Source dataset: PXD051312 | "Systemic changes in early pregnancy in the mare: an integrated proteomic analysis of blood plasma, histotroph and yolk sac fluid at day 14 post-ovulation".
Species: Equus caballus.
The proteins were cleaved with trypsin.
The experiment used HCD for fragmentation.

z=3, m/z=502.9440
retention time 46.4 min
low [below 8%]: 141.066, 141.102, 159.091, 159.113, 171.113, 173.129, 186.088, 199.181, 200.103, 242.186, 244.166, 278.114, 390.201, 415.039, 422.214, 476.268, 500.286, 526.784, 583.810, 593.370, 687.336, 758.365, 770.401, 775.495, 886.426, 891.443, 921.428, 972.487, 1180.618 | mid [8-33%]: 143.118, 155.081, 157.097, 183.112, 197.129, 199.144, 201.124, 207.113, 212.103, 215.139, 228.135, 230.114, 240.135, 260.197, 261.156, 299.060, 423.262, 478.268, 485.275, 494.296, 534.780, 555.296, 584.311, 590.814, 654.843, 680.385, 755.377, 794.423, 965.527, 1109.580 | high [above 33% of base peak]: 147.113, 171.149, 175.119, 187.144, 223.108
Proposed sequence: VVGAAGSDEKVAYLK - confident
PTMs: none
Molecular formula: C67H111N17O22
Matched intensity: 37%
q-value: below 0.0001
Protein's organism: Equus caballus
Neutral mass: 1505.810 Da
Residues whose order the peaks leave open: G3-A4, D8-K10
Annotation:
147.11,y1
260.20,y2
423.26,y3
494.30,y4
593.37,y5
965.53,y8
526.78,y9 2+
1109.58,y10
555.30,y10 2+
1180.62,y11
590.81,y11 2+
654.84,y13 2+
199.14,b2
242.19,y2-H2O
171.15,a2
200.10,int GAA
228.14,int VGA